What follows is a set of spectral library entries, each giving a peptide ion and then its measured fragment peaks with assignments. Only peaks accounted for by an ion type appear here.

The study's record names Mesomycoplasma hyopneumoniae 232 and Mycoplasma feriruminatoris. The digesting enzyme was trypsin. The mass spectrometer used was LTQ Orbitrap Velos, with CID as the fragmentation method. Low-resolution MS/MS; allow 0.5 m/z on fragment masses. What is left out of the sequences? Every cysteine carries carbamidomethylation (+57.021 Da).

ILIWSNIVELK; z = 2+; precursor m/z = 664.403
199.2 12 a2
227.1 27 b2
260.2 9 y2
340.2 14 b3
371.3 9 y3-H2O
389.2 12 y3
488.3 17 y4
526.4 16 b4
542.5 31 y9-H2O++
551.4 53 y9++
595.4 8 b5-H2O
715.6 39 y6
716.5 7 y6 isotope
802.5 92 y7
803.7 28 y7 isotope
939.6 16 b8
988.6 100 y8
989.7 36 y8 isotope
1101.7 77 y9
1102.8 36 y9 isotope
Estimated confidence: 99%

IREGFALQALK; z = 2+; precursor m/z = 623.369
260.1 16 y2
331.2 18 y3
442.2 19 y4-NH3
458.4 22 b8++
459.3 15 y4
493.9 46 b9++
572.4 11 y5
575.4 18 a5
674.4 53 b6
675.4 17 b6 isotope
759.4 17 a7
787.5 51 b7
788.5 21 b7 isotope
847.5 17 y8
915.5 58 b8
916.6 23 b8 isotope
958.6 26 y9-H2O or a9
976.6 15 y9
986.6 100 b9
987.6 40 b9 isotope
1071.7 18 a10
1099.6 91 b10
1100.7 40 b10 isotope
Estimated confidence: 99%

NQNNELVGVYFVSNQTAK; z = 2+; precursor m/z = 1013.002
583.3 9 b5-NH3
600.3 7 b5
648.4 25 y6
649.5 6 y6 isotope
696.4 9 b6-NH3
747.5 14 y7
748.6 6 y7 isotope
795.4 20 b7-NH3
796.4 8 b7-NH3 isotope
812.6 10 b7
894.6 30 y8
895.5 16 y8 isotope
951.6 14 b9-NH3
952.5 6 b9-NH3 isotope
968.5 15 b9
969.7 7 b9 isotope
1057.6 73 y9
1058.6 41 y9 isotope
1114.6 7 b10-NH3
1131.5 6 b10
1156.7 9 y10
1213.7 100 y11
1214.7 71 y11 isotope
1312.8 30 y12
1313.8 20 y12 isotope
1360.9 6 b12-NH3
1425.9 14 y13
1427.0 9 y13 isotope
Estimated confidence: 99%

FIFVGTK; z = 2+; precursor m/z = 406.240
233.1 49 a2
261.1 19 b2
305.2 4 y3
507.4 1 b4
551.4 100 y5
552.3 25 y5 isotope
664.4 3 y6
Estimated confidence: 99%